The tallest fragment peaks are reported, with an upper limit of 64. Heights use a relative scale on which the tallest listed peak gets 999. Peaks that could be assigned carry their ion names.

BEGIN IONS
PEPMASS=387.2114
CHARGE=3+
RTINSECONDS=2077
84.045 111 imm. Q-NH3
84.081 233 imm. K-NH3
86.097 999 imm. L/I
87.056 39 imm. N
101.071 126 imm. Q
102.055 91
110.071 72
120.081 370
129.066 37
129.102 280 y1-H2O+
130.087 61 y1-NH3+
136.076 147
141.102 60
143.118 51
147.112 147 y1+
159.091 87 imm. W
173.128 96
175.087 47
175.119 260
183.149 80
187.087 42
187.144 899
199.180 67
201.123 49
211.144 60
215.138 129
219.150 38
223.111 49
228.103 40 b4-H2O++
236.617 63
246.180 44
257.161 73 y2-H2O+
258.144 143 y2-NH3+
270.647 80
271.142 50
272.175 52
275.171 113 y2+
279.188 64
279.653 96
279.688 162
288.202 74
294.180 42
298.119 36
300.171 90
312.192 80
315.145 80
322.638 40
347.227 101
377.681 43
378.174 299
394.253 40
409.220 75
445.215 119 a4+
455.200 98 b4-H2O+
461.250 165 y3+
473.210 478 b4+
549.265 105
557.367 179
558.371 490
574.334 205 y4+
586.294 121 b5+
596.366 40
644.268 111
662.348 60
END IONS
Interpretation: DRNSILWQK, probability 99%
Modified residues: none
Error: -1.9 ppm
Matched intensity: 41%
Backbone bonds with an ion: 5 of 8
Observed mass: 1158.612 Da
Residues whose order the peaks leave open: D1-S4

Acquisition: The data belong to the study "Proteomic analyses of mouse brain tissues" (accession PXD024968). This sample is of Mus musculus origin. For digestion, trypsin was used. Which instrument and fragmentation? Q Exactive HF and HCD.